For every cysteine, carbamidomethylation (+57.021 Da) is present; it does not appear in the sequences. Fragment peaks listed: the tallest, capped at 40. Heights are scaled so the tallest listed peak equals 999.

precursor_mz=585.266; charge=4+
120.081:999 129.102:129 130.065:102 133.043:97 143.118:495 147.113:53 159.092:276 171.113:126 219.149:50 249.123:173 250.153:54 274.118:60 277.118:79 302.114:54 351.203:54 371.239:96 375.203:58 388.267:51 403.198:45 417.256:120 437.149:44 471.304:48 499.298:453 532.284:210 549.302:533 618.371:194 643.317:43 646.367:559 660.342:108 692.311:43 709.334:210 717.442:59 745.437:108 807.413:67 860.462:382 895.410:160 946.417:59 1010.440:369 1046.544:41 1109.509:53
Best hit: AVFECFDKFEEEFQN(deam)GRGK 0.90
PTMs: deamidation on N15
Matched intensity: 37%
Cleavages seen: 7 of 18
Protein's organism: Trichoplusia ni
Precursor neutral mass: 2337.035 Da
Fragment annotation: Imm-F 120.08, y1-H2O+ 129.10, Imm-C(cam) 133.04, a2+ 143.12, y1+ 147.11, b2+ 171.11, y4+ 417.26, internal FEC 437.15, y5+ 532.28, y6-NH3+ 643.32, y6+ 660.34, y7+ 807.41, y15++ 946.42

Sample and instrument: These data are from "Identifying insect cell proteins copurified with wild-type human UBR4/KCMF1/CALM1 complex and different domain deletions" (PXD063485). Organism: Trichoplusia ni. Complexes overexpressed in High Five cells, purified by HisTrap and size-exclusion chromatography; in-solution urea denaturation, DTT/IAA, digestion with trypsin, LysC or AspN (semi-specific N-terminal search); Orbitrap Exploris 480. The sample: strain: High Five cells; material: purified recombinant human UBR4/KCMF1/CALM1 complex with copurified insect proteins; extract: HisTrap affinity and size-exclusion purification. Proteins were cut into peptides with trypsin. Acquired on Orbitrap Exploris 480 with HCD.